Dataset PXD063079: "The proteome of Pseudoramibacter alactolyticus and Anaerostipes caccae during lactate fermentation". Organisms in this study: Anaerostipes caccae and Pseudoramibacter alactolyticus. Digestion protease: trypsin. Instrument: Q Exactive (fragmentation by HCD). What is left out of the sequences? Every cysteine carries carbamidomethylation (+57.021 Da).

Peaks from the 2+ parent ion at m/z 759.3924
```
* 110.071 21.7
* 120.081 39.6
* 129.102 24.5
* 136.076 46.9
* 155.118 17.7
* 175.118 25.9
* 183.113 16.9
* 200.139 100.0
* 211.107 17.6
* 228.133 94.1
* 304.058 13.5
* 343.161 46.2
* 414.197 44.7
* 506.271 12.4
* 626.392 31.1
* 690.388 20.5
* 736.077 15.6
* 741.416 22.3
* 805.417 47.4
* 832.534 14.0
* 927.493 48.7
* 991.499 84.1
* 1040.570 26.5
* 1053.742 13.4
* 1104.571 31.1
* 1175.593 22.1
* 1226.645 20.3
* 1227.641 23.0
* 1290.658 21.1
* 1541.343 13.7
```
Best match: NLDALWDALM(ox)AIR
Reliability: 99%
Modified residues: oxidation on M10 | Monoisotopic mass: 1516.7708 Da | Mass error: -0.4 ppm | Protein: Barstar (Barnase inhibitor) (HMP0721_1724, E6MI19) | Protein positions: 34-46 | Organism: Pseudoramibacter alactolyticus | Residues whose order the peaks leave open: N1-L2, A8-L9, M10-I12
Annotation: 200.139 a2 | 228.133 b2 | 991.499 y8 | 805.417 y7 | 343.161 b3 | 414.197 b4 | 626.392 y6-CH4SO | 1104.571 y9 | 175.118 y1 | 1227.641 y11-CH4SO isotope | 1290.658 y11 | 690.388 y6 | 1226.645 y11-CH4SO | 211.107 b2-NH3 | 506.271 y4